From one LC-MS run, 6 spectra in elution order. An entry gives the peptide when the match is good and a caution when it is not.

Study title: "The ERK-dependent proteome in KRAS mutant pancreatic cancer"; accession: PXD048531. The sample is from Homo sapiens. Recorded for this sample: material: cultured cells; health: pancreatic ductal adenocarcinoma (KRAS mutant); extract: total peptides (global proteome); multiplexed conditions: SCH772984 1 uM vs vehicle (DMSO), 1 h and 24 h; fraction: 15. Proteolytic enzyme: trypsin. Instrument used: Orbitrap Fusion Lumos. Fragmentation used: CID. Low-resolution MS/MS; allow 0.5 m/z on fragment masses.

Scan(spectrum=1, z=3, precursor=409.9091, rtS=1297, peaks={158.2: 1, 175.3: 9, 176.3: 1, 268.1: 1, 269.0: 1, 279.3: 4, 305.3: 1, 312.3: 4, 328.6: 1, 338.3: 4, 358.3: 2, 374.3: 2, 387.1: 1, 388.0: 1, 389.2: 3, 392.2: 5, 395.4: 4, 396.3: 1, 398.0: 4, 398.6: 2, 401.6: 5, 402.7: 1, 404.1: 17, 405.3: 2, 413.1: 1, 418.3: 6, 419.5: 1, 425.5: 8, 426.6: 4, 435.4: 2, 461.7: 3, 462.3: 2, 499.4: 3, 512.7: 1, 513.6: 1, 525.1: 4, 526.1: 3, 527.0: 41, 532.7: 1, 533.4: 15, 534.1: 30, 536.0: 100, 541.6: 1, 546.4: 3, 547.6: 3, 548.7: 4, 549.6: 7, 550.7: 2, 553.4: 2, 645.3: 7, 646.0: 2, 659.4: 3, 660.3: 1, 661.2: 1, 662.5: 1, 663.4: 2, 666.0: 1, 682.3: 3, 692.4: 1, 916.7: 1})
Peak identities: 175.3 is y1, 312.3 is y2, 404.1 is prec-H2O^3+, 418.3 is b1, 419.5 is b1 isotope, 425.5 is y3, 527.0 is b6^2+, 546.4 is b2, 553.4 is y4
Potential peptides:
1. (tmtpro)-LQEQIHR | probable, 85%
2. (tmtpro)-LQEQLHR | outside chance, 10%
Theoretical neutral mass: 1226.7056 Da
Mass error: -0.1 ppm
Matched intensity: 26%
Bond coverage: 6 of 6
Measured neutral mass: 1226.705 Da

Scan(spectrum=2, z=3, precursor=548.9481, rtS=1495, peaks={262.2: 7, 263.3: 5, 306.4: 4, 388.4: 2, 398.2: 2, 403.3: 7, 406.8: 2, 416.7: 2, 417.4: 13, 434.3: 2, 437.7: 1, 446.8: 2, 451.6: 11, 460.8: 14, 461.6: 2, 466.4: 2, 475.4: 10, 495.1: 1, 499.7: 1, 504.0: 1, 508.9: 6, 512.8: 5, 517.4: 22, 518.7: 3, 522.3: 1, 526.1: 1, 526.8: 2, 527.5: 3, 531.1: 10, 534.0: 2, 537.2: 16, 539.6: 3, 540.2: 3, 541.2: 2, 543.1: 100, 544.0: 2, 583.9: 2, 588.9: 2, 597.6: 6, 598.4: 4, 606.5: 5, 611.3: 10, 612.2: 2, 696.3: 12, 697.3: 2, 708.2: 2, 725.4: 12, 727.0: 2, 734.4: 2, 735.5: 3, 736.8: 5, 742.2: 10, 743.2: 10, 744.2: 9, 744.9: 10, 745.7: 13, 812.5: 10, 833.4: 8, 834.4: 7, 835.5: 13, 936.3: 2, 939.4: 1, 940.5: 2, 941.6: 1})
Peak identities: 406.8 is y4^2+, 417.4 is b4^2+, 460.8 is b5^2+, 475.4 is y5^2+, 543.1 is prec-H2O^3+, 606.5 is y7^2+, 611.3 is y2, 612.2 is y2 isotope, 696.3 is b3, 697.3 is b3 isotope, 725.4 is y3, 812.5 is y4, 833.4 is b4
Potential peptides:
1. (tmtpro)-EFDHSNC(cam)K(tmtpro) | secure, 99%
Theoretical neutral mass: 1643.8223 Da
Mass error: +0.1 ppm
Matched intensity: 46%
Bond coverage: 5 of 7
Measured neutral mass: 1643.822 Da

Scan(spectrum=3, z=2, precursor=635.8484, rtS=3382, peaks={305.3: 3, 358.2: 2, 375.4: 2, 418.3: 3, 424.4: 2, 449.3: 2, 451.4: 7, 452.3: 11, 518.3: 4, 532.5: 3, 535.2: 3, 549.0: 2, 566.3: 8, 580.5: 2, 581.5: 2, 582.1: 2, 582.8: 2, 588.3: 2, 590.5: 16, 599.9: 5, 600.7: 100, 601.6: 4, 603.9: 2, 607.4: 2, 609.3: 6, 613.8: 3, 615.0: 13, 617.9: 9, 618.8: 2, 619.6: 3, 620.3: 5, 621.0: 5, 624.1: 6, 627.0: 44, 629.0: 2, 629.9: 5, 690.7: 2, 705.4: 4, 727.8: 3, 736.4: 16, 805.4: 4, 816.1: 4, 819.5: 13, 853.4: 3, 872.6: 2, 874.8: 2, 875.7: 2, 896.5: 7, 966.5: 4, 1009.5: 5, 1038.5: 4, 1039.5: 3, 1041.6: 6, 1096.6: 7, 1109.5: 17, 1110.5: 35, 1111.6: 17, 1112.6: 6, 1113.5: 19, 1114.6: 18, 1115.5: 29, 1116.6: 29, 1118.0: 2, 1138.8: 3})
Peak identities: 358.2 is y3-NH3, 452.3 is b1, 518.3 is y4-NH3, 535.2 is y4, 566.3 is b2, 609.3 is a3, 620.3 is b3-NH3, 627.0 is prec-H2O^2+, 705.4 is y6, 736.4 is b4, 819.5 is y7, 896.5 is b5, 1009.5 is b6, 1096.6 is b7
Potential peptides:
1. (tmtpro)-FNAVC(cam)LSR | secure, 98%
Theoretical neutral mass: 1269.6824 Da
Mass error: -0.1 ppm
Matched intensity: 24%
Bond coverage: 6 of 7
Measured neutral mass: 1269.682 Da

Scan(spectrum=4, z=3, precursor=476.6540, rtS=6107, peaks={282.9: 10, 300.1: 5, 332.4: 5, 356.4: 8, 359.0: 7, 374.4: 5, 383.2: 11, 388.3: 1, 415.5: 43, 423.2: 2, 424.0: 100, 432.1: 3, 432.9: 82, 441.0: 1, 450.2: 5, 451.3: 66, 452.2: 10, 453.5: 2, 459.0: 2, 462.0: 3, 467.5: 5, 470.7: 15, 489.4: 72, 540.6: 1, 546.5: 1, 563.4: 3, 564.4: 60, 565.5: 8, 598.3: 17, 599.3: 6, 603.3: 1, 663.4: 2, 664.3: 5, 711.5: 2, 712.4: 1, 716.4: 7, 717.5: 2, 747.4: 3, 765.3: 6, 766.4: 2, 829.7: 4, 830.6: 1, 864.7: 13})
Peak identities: 282.9 is y2^2+, 383.2 is b4^2+ or y4^2+, 451.3 is y1, 470.7 is prec-H2O^3+, 564.4 is y2, 664.3 is b3, 765.3 is b4, 766.4 is b4 isotope, 864.7 is b5
Potential peptides:
1. (tmtpro)-FLVTVIK(tmtpro) | uncertain, 55%
2. (tmtpro)-FISLVLK(tmtpro) | uncertain, 40%
Measured neutral mass: 1426.940 Da

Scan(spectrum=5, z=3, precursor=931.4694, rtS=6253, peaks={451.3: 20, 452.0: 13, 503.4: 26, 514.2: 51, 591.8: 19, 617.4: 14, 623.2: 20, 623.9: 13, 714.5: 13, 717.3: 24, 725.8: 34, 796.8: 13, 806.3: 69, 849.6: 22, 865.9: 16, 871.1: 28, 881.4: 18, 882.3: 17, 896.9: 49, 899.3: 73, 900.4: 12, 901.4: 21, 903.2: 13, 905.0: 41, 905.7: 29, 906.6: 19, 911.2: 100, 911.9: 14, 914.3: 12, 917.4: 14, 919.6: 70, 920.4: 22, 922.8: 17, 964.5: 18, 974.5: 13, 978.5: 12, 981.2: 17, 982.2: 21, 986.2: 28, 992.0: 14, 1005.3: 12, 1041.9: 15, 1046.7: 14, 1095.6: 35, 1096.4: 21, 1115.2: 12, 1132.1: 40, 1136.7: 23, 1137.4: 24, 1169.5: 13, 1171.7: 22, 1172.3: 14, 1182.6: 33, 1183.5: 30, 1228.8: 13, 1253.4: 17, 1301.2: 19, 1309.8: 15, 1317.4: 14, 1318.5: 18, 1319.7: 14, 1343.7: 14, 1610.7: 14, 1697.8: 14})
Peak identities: 503.4 is y4, 717.3 is y6, 725.8 is b11^2+, 806.3 is y14^2+, 849.6 is y15^2+, 881.4 is b5, 896.9 is y16-H2O^2+, 964.5 is b6-H2O, 992.0 is y18^2+, 1095.6 is b7, 1136.7 is b18-H2O^2+, 1169.5 is y9, 1182.6 is b8, 1183.5 is b8 isotope, 1253.4 is b20^2+, 1309.8 is b21^2+, 1343.7 is y11, 1610.7 is y14, 1697.8 is y15
Potential peptides:
1. (tmtpro)-TC(cam)MIATISPGISSC(cam)EYTLNTLR | probable, 90%
Theoretical neutral mass: 2791.3879 Da
Mass error: -0.6 ppm
Matched intensity: 32%
Bond coverage: 10 of 21
Measured neutral mass: 2791.386 Da

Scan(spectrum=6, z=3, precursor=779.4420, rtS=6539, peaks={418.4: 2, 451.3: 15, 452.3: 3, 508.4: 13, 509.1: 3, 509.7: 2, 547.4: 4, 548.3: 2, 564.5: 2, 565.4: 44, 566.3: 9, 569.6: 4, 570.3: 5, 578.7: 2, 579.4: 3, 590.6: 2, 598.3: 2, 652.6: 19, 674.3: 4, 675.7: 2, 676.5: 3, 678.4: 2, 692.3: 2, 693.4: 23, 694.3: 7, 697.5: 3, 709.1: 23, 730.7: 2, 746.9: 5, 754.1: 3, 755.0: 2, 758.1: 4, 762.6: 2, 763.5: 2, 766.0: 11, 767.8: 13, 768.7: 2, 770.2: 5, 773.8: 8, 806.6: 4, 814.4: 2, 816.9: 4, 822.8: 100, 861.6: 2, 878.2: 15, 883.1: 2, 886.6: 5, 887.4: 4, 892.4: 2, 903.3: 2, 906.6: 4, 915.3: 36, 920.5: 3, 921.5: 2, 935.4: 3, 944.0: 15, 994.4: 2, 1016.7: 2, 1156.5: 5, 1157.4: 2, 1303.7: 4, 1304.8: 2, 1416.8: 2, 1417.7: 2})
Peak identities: 418.4 is b1, 451.3 is y1, 452.3 is y1 isotope, 508.4 is y2, 565.4 is y3, 566.3 is y3 isotope, 652.6 is b8^2+, 676.5 is y4-NH3, 693.4 is y4, 694.3 is y4 isotope, 709.1 is b9^2+, 763.5 is a4, 766.0 is b10^2+, 806.6 is y5, 822.8 is b11^2+, 915.3 is b13^2+, 920.5 is y6, 921.5 is y6 isotope, 944.0 is b14^2+, 1156.5 is b7, 1157.4 is b7 isotope, 1303.7 is b8, 1304.8 is b8 isotope, 1416.8 is b9
Potential peptides:
1. (tmtpro)-IEPFTTYFLNLQGGK(tmtpro) | secure, 99%
Theoretical neutral mass: 2335.3073 Da
Mass error: -1.3 ppm
Matched intensity: 71%
Bond coverage: 9 of 14
Measured neutral mass: 2335.304 Da